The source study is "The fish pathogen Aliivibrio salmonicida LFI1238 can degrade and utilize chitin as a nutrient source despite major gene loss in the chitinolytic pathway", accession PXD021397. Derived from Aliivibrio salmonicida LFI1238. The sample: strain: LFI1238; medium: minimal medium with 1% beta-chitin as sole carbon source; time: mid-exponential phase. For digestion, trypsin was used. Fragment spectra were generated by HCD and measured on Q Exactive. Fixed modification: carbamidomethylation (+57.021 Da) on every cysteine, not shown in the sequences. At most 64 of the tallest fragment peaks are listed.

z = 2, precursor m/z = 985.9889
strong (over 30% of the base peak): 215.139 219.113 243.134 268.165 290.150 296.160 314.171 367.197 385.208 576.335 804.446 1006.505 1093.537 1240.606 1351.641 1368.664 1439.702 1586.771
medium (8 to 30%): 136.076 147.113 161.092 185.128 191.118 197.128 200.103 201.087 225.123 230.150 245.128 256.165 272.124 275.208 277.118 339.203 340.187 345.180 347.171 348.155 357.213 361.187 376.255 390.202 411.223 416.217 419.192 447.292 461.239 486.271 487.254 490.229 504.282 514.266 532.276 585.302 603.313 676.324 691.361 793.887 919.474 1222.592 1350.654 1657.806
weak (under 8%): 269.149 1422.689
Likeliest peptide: ELAAFAQFSSDLDEATKK
How sure: 99%
Not ruled out: n/a
Share of listed intensity explained: 83%
What each peak is: 147.113 (y1), 275.208 (y2), 376.255 (y3), 447.292 (y4), 576.335 (y5), 691.361 (y6), 804.446 (y7), 919.474 (y8), 1006.505 (y9), 1093.537 (y10), 1240.606 (y11), 1368.664 (y12), 1439.702 (y13), 1586.771 (y14), 793.887 (y14^2), 1657.806 (y15), 243.134 (b2), 314.171 (b3), 385.208 (b4), 532.276 (b5), 603.313 (b6), 1222.592 (y11-18), 1350.654 (y12-18), 1351.641 (y12-17), 676.324 (y12-17^2), 225.123 (b2-18), 296.160 (b3-18), 367.197 (b4-18), 514.266 (b5-18), 585.302 (b6-18), 215.139 (a2), 357.213 (a4), 504.282 (a5), 185.128 (int(LA)), 191.118 (int(AF-28)), 200.103 (int(AQ)), 201.087 (int(EA)), 219.113 (int(AF)), 230.150 (int(TK)), 256.165 (int(LAA)), 290.150 (int(AAF)), 347.171 (int(FAQ)), 361.187 (int(AAFA))